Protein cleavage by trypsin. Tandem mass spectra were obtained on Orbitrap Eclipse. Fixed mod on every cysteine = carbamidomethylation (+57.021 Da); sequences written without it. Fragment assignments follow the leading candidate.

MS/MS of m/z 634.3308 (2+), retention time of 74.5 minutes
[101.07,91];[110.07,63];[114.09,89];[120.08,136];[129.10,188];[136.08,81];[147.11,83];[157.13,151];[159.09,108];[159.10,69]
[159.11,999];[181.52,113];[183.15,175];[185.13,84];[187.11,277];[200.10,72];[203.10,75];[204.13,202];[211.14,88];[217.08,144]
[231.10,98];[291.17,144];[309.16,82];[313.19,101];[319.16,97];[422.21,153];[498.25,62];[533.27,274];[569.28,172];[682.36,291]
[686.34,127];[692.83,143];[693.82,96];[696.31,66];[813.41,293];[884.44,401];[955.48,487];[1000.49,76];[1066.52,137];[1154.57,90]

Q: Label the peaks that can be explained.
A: y1+ +K at 147.11; y3+ +GS at 291.17; y4+ +M at 422.21; y5+ +F at 569.28; y6+ +L at 682.36; y7+ +M at 813.41; y8+ +A at 884.44; y9+ +A at 955.48; y11+ +AQ at 1154.57; b2+ +LA at 185.13; b3+ +Q at 313.19; y1-H2O+ at 129.10; y10-NH3+ at 1066.52; y10-H2O++ at 533.27; a2+ at 157.13; internal AQ at 200.10; imm Q at 101.07; imm F at 120.08

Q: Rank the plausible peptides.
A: LAQAAMLFMGSK
Est. probability: 99%

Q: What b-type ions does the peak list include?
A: b2 and b3.